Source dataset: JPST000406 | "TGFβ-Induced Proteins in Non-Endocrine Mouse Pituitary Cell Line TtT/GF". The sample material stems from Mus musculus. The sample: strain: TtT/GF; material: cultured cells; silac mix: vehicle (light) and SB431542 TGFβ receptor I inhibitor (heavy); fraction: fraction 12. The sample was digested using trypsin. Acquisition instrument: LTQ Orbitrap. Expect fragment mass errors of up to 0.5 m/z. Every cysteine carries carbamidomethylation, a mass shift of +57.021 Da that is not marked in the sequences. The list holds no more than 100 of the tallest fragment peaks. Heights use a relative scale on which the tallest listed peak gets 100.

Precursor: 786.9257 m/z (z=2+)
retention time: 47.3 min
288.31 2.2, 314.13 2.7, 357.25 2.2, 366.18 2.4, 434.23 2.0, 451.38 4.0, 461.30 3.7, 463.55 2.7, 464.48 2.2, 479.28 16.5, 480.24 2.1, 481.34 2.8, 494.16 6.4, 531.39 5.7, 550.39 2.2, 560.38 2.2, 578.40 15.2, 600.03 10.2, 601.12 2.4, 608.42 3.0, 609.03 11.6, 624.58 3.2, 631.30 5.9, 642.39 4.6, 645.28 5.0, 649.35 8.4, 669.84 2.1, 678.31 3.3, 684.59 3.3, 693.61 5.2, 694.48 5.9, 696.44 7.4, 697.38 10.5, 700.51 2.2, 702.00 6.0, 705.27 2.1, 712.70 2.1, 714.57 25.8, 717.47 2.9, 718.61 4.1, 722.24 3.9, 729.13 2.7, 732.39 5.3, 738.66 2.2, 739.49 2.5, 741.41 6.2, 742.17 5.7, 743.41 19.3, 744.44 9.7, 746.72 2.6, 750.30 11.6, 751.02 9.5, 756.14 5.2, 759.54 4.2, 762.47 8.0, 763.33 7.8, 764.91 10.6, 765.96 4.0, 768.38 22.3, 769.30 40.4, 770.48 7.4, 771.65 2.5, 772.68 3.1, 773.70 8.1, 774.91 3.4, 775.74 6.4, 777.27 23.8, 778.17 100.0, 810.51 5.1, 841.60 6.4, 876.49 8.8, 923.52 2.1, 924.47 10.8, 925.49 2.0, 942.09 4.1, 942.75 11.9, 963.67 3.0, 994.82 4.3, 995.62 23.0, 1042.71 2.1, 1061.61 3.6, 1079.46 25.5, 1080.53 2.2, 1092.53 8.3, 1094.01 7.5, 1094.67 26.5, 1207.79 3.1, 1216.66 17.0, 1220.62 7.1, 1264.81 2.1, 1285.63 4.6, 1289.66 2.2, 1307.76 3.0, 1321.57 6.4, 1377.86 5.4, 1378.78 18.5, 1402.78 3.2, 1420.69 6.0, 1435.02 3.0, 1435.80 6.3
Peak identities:
481.34: y4
697.38: y6
810.51: y7
924.47: y8
995.62: y9
1094.67: y10
1207.79: y11
1264.81: y12
1378.78: y14
1435.80: y15
366.18: b5
479.28: b6
578.40: b7
649.35: b8
876.49: b10
1092.53: b12
1220.62: b13
1307.76: b14
1420.69: b15
461.30: b6-H2O
560.38: b7-H2O
631.30: b8-H2O
1289.66: b14-H2O
1402.78: b15-H2O
550.39: a7
778.17: p-H2O²⁺
480.24: b6 M+1
925.49: y8 M+1
Peptide candidates: {"HGGGGIVANLSEQSLK(+6.02)": "99%"}
PTMs: a heavy SILAC label on K16
Elemental formula: C60[13C]6H111N21O23
Mass error: +0.3 ppm
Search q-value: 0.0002
Protein: Protein phosphatase 1 regulatory subunit 7 (Ppp1r7, Q3UM45)
Residues the ladder does not order: S11-E12